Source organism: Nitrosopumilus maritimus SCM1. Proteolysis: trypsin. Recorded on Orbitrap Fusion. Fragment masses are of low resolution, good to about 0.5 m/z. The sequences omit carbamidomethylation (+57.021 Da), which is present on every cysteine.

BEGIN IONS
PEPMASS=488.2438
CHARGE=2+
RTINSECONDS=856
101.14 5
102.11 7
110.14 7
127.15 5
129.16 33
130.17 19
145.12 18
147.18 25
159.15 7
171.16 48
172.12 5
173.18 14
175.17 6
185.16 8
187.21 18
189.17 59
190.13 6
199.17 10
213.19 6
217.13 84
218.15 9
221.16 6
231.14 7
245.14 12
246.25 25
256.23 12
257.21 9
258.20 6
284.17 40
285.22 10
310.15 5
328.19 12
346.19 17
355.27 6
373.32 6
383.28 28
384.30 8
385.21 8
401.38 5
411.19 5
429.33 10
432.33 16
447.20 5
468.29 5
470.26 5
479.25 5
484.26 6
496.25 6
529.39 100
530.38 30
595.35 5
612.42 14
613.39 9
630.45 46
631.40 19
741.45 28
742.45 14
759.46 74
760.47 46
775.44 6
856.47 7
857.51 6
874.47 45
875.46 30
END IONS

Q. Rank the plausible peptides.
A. TDETPWVK, 99%

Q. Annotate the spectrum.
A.
ion	m/z
y4	529.39
b2	217.13
y6	759.46
a2	189.17
y5	630.45
y6 M+1	760.47
y7	874.47
y1-H2O	129.16
y7 M+1	875.46
y4 M+1	530.38
y6-H2O	741.45
y1	147.18
y2	246.25
y5 M+1	631.40
b3	346.19
y3	432.33
y5-H2O	612.42
b3-H2O	328.19
b2-H2O	199.17
W immonium	159.15
y7-H2O	856.47
precursor-H2O^2+	479.25
b4	447.20

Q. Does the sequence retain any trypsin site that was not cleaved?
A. None.

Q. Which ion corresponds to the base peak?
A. At m/z 529.39 the ion is y4, which denotes the last 4 residues (PWVK), charge 1+.

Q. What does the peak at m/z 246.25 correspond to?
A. Ion y2 is the peak at m/z 246.25: the last 2 residues (VK), charge 1+.

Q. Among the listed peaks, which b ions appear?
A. b2, b3 and b4.